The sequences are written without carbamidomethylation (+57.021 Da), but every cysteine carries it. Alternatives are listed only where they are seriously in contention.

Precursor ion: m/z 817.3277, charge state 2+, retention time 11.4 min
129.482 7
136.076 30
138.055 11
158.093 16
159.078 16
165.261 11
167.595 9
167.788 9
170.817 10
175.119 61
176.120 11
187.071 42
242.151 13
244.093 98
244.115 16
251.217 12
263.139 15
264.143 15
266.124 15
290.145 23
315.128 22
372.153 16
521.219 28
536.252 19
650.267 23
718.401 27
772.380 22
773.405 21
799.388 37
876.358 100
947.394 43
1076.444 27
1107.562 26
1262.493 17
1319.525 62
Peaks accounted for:
  876.36 y8
  244.09 b3
  1319.53 y13
  947.39 y9
  187.07 b2
  521.22 y5
  1076.44 y10
  650.27 y6
  315.13 b4
  1262.49 y12
  159.08 a2
  372.15 b5
Rank 1: DAGAGGEEAPEEGSDDK
Estimated probability: 99%
Also possible: none in contention
Mods: none | Molecular formula: C63H96N18O33 | Calculated monoisotopic mass: 1632.6387 Da | Mass error: +1.3 ppm | Intensity explained: 53% | Cleavages seen: 9 of 16 | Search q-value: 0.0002 | Residues whose order the peaks leave open: D1-A2, G6-E7, P10-E11, G13-K17

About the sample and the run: Apparently 1 µg total protein injected on a Q Exactive with a 12 cm column at room temperature; acetic acid may have been used in extraction. The proteins were cleaved with trypsin. How were the ions fragmented? By HCD.